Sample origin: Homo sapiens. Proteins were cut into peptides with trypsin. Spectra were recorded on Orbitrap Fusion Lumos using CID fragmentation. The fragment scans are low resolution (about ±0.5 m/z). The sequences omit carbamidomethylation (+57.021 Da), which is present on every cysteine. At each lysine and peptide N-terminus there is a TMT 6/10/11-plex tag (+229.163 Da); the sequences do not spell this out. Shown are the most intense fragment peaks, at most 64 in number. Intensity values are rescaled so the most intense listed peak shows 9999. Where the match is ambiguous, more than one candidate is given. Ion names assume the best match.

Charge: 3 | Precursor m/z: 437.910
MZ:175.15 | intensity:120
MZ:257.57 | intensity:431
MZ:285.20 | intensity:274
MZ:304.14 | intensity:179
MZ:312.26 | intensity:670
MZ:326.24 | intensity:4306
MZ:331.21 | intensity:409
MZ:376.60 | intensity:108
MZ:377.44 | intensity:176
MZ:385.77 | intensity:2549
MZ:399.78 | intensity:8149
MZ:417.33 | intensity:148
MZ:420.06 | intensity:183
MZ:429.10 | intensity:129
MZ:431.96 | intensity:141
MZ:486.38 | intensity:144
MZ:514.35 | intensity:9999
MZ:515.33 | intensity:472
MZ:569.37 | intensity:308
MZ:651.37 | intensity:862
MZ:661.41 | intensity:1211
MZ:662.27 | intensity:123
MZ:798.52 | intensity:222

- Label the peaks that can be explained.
  175.15 → y1
417.33 → y3
661.41 → y5
331.21 → y5(2+)
651.37 → b3
326.24 → b3(2+)
569.37 → b7(2+)
399.78 → y6(2+) or b4(2+)
514.35 → y4 or b2
662.27 → y5 isotope

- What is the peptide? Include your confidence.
  FHHFPIER
Conf.: 0.99